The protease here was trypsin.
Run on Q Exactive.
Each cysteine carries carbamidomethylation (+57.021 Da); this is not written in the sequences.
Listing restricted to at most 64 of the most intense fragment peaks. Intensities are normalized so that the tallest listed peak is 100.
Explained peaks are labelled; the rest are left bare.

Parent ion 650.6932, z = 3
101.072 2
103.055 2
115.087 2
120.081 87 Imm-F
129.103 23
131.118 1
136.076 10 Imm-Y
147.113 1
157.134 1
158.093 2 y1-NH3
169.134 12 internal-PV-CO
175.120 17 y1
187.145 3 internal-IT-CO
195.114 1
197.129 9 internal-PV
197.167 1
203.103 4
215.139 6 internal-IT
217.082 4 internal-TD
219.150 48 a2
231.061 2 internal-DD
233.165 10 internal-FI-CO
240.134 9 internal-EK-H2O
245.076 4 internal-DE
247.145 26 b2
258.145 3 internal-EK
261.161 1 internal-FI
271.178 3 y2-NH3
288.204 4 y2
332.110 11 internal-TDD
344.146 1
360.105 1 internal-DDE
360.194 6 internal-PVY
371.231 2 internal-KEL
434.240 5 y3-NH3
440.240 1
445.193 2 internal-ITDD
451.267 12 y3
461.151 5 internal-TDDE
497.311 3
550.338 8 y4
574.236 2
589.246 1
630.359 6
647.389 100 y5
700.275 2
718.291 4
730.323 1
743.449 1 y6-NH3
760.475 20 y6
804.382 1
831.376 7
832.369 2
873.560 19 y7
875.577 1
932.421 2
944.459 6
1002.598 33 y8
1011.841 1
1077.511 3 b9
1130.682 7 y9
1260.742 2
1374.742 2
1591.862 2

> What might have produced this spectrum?
VFITDDEKELLPVYLR - almost certain

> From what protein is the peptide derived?
Chaperone protein HtpG (htpG, A0AAE6M825, Treponema phagedenis), residues 316 to 331.

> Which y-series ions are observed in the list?
y1, y2, y3, y4, y5, y6, y7, y8 and y9.

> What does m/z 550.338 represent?
The identity of the m/z 550.338 peak is y4: the last 4 residues (VYLR), charge 1+.

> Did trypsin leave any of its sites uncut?
The count is 1, after K8.